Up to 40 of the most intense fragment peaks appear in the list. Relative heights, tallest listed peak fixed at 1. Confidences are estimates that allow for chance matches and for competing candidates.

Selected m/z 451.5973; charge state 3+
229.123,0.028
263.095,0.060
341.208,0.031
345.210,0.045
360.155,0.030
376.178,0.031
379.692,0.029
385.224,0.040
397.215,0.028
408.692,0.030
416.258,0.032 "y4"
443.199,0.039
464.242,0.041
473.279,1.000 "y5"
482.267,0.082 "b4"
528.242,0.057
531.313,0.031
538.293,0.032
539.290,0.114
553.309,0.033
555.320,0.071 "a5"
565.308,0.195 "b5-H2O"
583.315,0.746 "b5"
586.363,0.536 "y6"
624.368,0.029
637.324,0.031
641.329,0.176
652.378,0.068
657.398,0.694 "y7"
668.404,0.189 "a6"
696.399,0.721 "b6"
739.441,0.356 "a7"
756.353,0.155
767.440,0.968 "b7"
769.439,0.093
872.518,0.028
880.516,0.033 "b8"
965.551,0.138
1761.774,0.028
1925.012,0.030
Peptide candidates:
1. RPLDTIAIGAVAR (99%)
Modified residues: none
Chemical formula: C59H105N19O17
Theoretical neutral mass: 1351.7936 Da
Precursor error: -17.4 ppm
Explained intensity: 79%
Bond coverage: 6 of 12
Protein match: DUF1761-domain-containing protein (PDIGIT_LOCUS11312, A0A9W4UNN8)
Residues: 117-129
Taxon: Periconia digitata
Order not fixed by the main ion series: R1-D4, A10-R13

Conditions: The analysed material came from Periconia digitata. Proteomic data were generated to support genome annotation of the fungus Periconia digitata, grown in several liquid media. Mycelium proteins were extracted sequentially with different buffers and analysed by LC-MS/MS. Sample details: strain: Y3 (CNCM I-4278); material: mycelium. The protease used was trypsin. MS used: timsTOF Pro.